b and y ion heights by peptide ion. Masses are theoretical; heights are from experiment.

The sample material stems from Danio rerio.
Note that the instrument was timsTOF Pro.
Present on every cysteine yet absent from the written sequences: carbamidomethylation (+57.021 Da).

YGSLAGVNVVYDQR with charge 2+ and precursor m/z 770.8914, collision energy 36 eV
(221.092 m/z, 138) <b2>
(303.178 m/z, 677) <y2>
(308.124 m/z, 625) <b3>
(418.204 m/z, 180) <y3>
(421.208 m/z, 254) <b4>
(492.245 m/z, 423) <b5>
(549.267 m/z, 97) <b6>
(581.268 m/z, 819) <y4>
(648.335 m/z, 273) <b7>
(680.336 m/z, 999) <y5>
(762.378 m/z, 296) <b8>
(779.405 m/z, 254) <y6>
(861.446 m/z, 240) <b9>
(893.448 m/z, 715) <y7>
(960.515 m/z, 86) <b10>
(992.516 m/z, 183) <y8>
(1049.537 m/z, 505) <y9>
(1120.575 m/z, 262) <y10>
(1123.578 m/z, 101) <b11>
(1233.659 m/z, 34) <y11>
(1377.712 m/z, 49) <y13>

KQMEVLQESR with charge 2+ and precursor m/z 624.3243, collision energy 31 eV
(257.161 m/z, 414) <b2>
(262.151 m/z, 381) <y2>
(388.201 m/z, 79) <b3>
(391.194 m/z, 999) <y3>
(517.244 m/z, 243) <b4>
(519.252 m/z, 532) <y4>
(616.312 m/z, 309) <b5>
(632.336 m/z, 880) <y5>
(729.396 m/z, 256) <b6>
(731.405 m/z, 821) <y6>
(857.455 m/z, 72) <b7>
(860.447 m/z, 644) <y7>
(986.498 m/z, 250) <b8>
(991.488 m/z, 532) <y8>
(1073.530 m/z, 125) <b9>
(1119.546 m/z, 342) <y9>

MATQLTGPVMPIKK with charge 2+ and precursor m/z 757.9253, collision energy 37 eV
(275.208 m/z, 646) <y2>
(388.292 m/z, 414) <y3>
(432.191 m/z, 268) <b4>
(485.345 m/z, 451) <y4>
(545.275 m/z, 366) <b5>
(616.385 m/z, 999) <y5>
(646.323 m/z, 512) <b6>
(703.344 m/z, 146) <b7>
(715.453 m/z, 122) <y6>
(800.397 m/z, 901) <b8>
(812.506 m/z, 597) <y7>
(869.528 m/z, 366) <y8>
(899.466 m/z, 414) <b9>
(970.575 m/z, 901) <y9>
(1030.506 m/z, 146) <b10>
(1083.659 m/z, 426) <y10>
(1240.643 m/z, 305) <b12>
(1312.766 m/z, 621) <y12>

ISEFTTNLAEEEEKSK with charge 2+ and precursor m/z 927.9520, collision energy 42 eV
(201.123 m/z, 383) <b2>
(234.145 m/z, 504) <y2>
(330.166 m/z, 999) <b3>
(362.240 m/z, 121) <y3>
(477.234 m/z, 710) <b4>
(491.282 m/z, 831) <y4>
(578.282 m/z, 103) <b5>
(620.325 m/z, 196) <y5>
(679.330 m/z, 355) <b6>
(749.368 m/z, 196) <y6>
(793.373 m/z, 93) <b7>
(878.410 m/z, 336) <y7>
(906.457 m/z, 336) <b8>
(949.447 m/z, 84) <y8>
(977.494 m/z, 625) <b9>
(1062.531 m/z, 299) <y9>
(1176.574 m/z, 327) <y10>
(1235.579 m/z, 261) <b11>
(1277.622 m/z, 103) <y11>
(1525.738 m/z, 336) <y13>

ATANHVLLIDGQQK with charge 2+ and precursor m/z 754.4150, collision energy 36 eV
(460.251 m/z, 999) <y4>
(495.231 m/z, 721) <b5>
(575.278 m/z, 222) <y5>
(594.299 m/z, 833) <b6>
(688.362 m/z, 166) <y6>
(707.383 m/z, 166) <b7>
(801.446 m/z, 537) <y7>
(820.468 m/z, 351) <b8>
(914.531 m/z, 370) <y8>
(933.552 m/z, 333) <b9>
(1013.599 m/z, 999) <y9>
(1048.579 m/z, 407) <b10>
(1105.600 m/z, 574) <b11>

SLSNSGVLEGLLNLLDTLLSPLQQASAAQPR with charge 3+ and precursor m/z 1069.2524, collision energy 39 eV
(272.172 m/z, 964) <y2>
(400.230 m/z, 999) <y3>
(402.198 m/z, 913) <b4>
(542.305 m/z, 344) <y5>
(583.817 m/z, 362) <y11++>
(627.333 m/z, 672) <y12++>
(629.337 m/z, 689) <y6>
(645.320 m/z, 810) <b7>
(683.875 m/z, 431) <y13++>
(700.374 m/z, 706) <y7>
(758.404 m/z, 379) <b8>
(828.432 m/z, 637) <y8>
(848.455 m/z, 534) <y16++>
(887.447 m/z, 362) <b9>
(956.491 m/z, 155) <y9>
(1057.552 m/z, 362) <b11>
(1069.575 m/z, 672) <y10>
(1166.628 m/z, 224) <y11>
(1253.660 m/z, 172) <y12>